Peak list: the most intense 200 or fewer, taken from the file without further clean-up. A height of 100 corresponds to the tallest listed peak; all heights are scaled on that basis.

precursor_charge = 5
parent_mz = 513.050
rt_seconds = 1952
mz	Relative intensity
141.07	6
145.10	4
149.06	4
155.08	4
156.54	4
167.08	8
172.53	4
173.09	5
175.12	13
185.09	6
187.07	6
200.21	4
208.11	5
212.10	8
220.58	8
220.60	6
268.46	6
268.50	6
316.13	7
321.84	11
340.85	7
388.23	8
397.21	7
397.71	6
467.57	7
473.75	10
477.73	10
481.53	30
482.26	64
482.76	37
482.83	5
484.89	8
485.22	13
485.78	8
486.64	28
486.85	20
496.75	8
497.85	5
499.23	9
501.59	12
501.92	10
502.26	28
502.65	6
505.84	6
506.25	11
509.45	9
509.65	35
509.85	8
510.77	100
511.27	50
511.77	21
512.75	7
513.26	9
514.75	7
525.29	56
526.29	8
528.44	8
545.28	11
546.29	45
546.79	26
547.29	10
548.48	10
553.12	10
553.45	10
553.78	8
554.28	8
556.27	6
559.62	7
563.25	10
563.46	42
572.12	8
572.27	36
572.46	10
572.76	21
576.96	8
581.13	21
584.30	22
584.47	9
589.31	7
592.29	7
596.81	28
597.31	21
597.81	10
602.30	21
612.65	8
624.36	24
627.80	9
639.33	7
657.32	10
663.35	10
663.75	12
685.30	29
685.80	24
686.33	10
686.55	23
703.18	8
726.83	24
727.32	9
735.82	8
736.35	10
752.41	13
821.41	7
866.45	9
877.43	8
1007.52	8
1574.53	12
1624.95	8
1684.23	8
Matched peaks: 175.12 y1 +R, 388.23 y3 +NV, 525.29 y4 +H, 624.36 y5 +V, 752.41 y6 +Q, 866.45 y7 +N, 482.26 y8^2+ +P, 321.84 y8^3+, 510.77 y9^2+ +G, 340.85 y9^3+, 546.29 y10^2+ +A, 596.81 y11^2+ +T, 316.13 b5^2+, 685.30 b12^2+, 735.82 b13^2+ +T, 473.75 y8-NH3^2+, 502.26 y9-NH3^2+, 499.23 b9-NH3^2+, 563.25 b10-H2O^2+, 726.83 b13-H2O^2+, 185.09 a2, 509.45 precursor-H2O^5+, 509.65 precursor-NH3^5+, 145.10 internal TA-CO, 155.08 internal PG, 173.09 internal TA, 212.10 internal PN, 482.76 y8^2+ isotope, 509.85 precursor-NH3^5+ isotope, 511.27 y9^2+ isotope, 511.77 y9^2+ 2nd isotope, 526.29 y4 isotope, 546.79 y10^2+ isotope, 547.29 y10^2+ 2nd isotope, 597.31 y11^2+ isotope, 597.81 y11^2+ 2nd isotope, 685.80 b12^2+ isotope, 727.32 b13-H2O^2+ isotope
Assignment: DPDRM(ox)PGKTEPETAGPNQVHNVR
P(correct): 0.99
PTMs: oxidation on M5
Calculated monoisotopic mass: 2560.2088 Da
Share of listed intensity explained: 52%
Protein: RAS protein activator like-3 (RASAL3, Q86YV0)
Position in protein: 180-202
Precursor neutral mass: 2560.214 Da
Order not shown by the fragments: D1-M5, P6-E12, N21-V22

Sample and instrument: Sample: Homo sapiens. Sample conditions: strain: NB4; material: cells; medium: RPMI-1640; method: label-free nanoLC-MS/MS, Q Exactive, Top10 HCD. The digestion used trypsin. The technique used to fragment the peptides was HCD.